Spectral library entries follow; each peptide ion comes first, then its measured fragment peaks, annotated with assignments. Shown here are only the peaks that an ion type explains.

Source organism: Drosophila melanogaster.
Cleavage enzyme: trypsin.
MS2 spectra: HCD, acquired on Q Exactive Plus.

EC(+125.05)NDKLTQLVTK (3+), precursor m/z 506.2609
(116.0709 85) y(2)-NH3++
(129.1024 1000) y(1)-H2O
(130.0865 251) y(1)-NH3
(147.1129 490) y(1)
(230.1499 98) y(2)-H2O
(248.1607 624) y(2)
(285.6841 128) y(5)-H2O++
(330.1115 98) a(2)
(340.0960 126) b(2)-H2O
(347.2290 337) y(3)
(454.1397 77) b(3)-H2O
(456.2015 92) b(7)-H2O++
(460.3126 302) y(4)
(465.8022 149) y(8)++
(523.3171 115) y(9)++
(571.3424 161) y(5)-NH3
(580.3375 302) y(10)++
(588.3693 216) y(5)
(689.4185 344) y(6)
(694.3639 141) y(11)++
(697.2588 88) b(5)-H2O
(802.5010 168) y(7)
(810.3442 150) b(6)-H2O
(911.3937 84) b(7)-H2O
Conf.: very strong, 99%

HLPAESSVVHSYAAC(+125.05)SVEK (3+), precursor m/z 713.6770
(147.1130 68) y(1)
(169.0973 36) int PA
(223.1554 780) a(2)
(251.1503 976) b(2)
(258.1449 80) y(2)-H2O
(276.1555 71) y(2)
(298.1396 63) int PAE
(385.1724 35) int PAES
(472.2054 29) int PAESS
(571.2731 40) int PAESSV
(610.2760 67) y(10)++
(630.2978 29) y(17)+++
(761.3501 58) y(6)
(796.3742 30) y(14)++
(832.3843 62) y(7)
(860.8985 49) y(15)++
(896.4199 37) y(16)++
(920.4788 54) b(9)
(935.9365 114) y(17)-H2O++
(944.9409 1000) y(17)++
(995.4490 74) y(8)
(1001.4813 57) y(18)++
(1082.4825 184) y(9)
(1219.5411 218) y(10)
(1318.6077 96) y(11)
(1417.6818 33) y(12)
(1504.7179 32) y(13)
Conf.: very strong, 99%